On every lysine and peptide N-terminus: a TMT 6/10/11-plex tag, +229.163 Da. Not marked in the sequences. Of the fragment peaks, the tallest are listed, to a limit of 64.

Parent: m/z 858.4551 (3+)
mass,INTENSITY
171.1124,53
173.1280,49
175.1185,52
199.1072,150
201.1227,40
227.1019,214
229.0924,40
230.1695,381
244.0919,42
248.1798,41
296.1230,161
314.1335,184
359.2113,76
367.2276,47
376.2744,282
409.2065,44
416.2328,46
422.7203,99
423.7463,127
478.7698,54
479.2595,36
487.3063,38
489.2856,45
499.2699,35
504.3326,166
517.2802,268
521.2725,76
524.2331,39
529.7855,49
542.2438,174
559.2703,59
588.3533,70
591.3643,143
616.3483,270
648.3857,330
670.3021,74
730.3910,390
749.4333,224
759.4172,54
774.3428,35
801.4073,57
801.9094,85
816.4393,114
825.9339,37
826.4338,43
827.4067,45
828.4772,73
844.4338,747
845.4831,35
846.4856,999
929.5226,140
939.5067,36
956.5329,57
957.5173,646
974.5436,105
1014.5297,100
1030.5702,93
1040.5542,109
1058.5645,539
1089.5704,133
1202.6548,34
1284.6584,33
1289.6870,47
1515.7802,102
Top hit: EGTVNNLTPESLDQPTGSQK
ID confidence: secure, 99%
Mods: only the fixed ones
Bond coverage: 18 of 19
Species: Drosophila melanogaster
Observed mass: 2572.343 Da
Peak assignments:
- y1, 376.2744
- y2, 504.3326
- y3, 591.3643
- y4, 648.3857
- y5, 749.4333
- y6, 846.4856
- y6++, 423.7463
- y7, 974.5436
- y8, 1089.5704
- y9, 1202.6548
- y10, 1289.6870
- y12, 1515.7802
- b1, 359.2113
- b2, 416.2328
- b3, 517.2802
- b4, 616.3483
- b5, 730.3910
- b6, 844.4338
- b7, 957.5173
- b8, 1058.5645
- b10, 1284.6584
- y2-NH3, 487.3063
- y6-H2O, 828.4772
- y7-H2O, 956.5329
- y7-H2O++, 478.7698
- y7-NH3++, 479.2595
- b3-H2O, 499.2699
- b6-NH3, 827.4067
- b7-H2O, 939.5067
- b8-H2O, 1040.5542
- a3, 489.2856
- a4, 588.3533
- a6, 816.4393
- a7, 929.5226
- a8, 1030.5702
- TP-CO internal, 171.1124
- TV-CO internal, 173.1280
- TP internal, 199.1072
- TV internal, 201.1227
- PE internal, 227.1019
- NN internal, 229.0924
- DQ internal, 244.0919
- PES-H2O internal, 296.1230
- PES internal, 314.1335
- PESLD internal, 542.2438
- PESLDQ internal, 670.3021
- tag ion, 230.1695

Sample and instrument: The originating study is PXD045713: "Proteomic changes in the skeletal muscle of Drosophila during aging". The sample was prepared from Drosophila melanogaster. Digestion enzyme: trypsin. Mass spectrometer Orbitrap Fusion, fragmentation HCD.